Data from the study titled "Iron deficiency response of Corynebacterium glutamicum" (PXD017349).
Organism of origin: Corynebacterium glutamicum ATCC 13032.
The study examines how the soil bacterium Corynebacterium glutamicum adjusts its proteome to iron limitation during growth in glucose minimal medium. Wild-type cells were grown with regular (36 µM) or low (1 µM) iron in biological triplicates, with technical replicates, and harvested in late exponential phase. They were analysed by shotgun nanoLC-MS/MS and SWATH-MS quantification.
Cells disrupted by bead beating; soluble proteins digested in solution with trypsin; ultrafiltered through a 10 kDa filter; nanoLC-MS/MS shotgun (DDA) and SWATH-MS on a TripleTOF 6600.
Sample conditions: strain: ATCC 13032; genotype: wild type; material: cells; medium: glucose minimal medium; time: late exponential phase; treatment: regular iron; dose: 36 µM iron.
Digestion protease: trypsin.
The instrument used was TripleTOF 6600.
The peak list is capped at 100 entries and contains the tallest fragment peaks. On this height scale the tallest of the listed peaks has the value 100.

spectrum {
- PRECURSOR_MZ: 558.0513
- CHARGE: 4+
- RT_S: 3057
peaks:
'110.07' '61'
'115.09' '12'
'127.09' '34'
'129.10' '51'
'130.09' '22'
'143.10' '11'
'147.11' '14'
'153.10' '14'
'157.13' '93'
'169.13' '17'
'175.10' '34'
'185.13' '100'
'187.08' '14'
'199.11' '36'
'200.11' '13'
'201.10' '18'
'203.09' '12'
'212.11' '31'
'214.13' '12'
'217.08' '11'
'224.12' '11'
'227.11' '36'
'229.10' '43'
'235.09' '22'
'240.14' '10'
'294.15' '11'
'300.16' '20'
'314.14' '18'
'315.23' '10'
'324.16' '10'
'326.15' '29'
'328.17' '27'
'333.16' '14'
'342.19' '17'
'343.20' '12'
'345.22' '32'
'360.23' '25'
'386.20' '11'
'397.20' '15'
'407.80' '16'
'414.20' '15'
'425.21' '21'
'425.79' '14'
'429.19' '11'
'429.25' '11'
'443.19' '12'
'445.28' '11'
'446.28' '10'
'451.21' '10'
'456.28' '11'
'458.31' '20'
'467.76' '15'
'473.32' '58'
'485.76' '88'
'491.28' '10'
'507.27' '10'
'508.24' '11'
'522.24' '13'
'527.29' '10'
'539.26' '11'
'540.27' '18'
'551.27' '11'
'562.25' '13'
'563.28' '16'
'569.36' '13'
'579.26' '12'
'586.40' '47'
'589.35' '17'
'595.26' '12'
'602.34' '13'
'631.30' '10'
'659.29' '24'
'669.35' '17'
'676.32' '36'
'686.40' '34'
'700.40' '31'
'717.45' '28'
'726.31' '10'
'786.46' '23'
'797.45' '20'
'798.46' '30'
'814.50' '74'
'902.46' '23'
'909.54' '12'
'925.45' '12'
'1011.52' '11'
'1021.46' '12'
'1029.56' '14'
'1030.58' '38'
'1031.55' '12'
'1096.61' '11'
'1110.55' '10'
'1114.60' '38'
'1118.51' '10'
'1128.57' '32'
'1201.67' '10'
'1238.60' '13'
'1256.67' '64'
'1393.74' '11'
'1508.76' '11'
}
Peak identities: y1 +K at 147.11 | y3 +GR at 360.23 | y4 +I at 473.32 | y5 +I at 586.40 | y6 +M at 717.45 | y7 +P at 814.50 | y11 at 1256.67 | b2 +AI at 185.13 | y1-H2O at 129.10 | y9-NH3^2+ at 507.27 | a2 at 157.13 | int PNN at 326.15 | int PMI at 342.19 | int PNNVNH at 676.32 | immonium H at 110.07
Call: AIIPNNVNHPESEPMIIGRK [99%]
Modified residues: none | Molecular formula: C97H161N29O29S | Calculated mass: 2228.1736 Da | Error: +1.1 ppm | Protein: Phosphomethylpyrimidine synthase (thiC, Q8NQW7) | Location: 153-172 | Species: Corynebacterium glutamicum | Residues whose order the peaks leave open: A1-I2, I3-H9, P10-E13, G18-R19